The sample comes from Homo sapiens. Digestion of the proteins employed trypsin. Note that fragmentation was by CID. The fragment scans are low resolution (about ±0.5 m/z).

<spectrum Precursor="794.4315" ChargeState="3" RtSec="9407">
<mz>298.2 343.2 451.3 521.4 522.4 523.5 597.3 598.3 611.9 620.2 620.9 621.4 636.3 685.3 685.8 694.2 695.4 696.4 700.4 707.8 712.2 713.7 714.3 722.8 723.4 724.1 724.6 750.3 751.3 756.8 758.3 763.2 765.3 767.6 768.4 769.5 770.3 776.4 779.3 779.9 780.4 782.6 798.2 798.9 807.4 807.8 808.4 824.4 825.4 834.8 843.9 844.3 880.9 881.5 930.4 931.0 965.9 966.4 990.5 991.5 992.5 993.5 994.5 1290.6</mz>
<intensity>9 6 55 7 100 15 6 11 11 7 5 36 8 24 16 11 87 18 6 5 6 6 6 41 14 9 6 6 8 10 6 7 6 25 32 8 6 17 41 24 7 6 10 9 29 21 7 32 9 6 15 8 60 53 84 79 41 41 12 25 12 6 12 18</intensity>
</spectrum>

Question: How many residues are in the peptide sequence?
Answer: It contains 15 residues.

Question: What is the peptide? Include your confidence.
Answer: (tmtpro)-AIFDQLM(ox)TFGIEPFK(tmtpro)
Certainty: 0.90
Not ruled out: n/a

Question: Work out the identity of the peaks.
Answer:
- y1, 451.3
- y2, 598.3
- b8-H2O 2+, 611.9
- b8 2+, 620.9
- b3, 636.3
- b9-H2O 2+, 685.3
- b9 2+, 694.2
- y3, 695.4
- y3 13C, 696.4
- b10 2+, 722.8
- b4, 751.3
- b11 2+, 779.3
- y4, 824.4
- y4 13C, 825.4
- b12-H2O 2+, 834.8
- b12 2+, 843.9
- b14 2+, 965.9
- y6, 994.5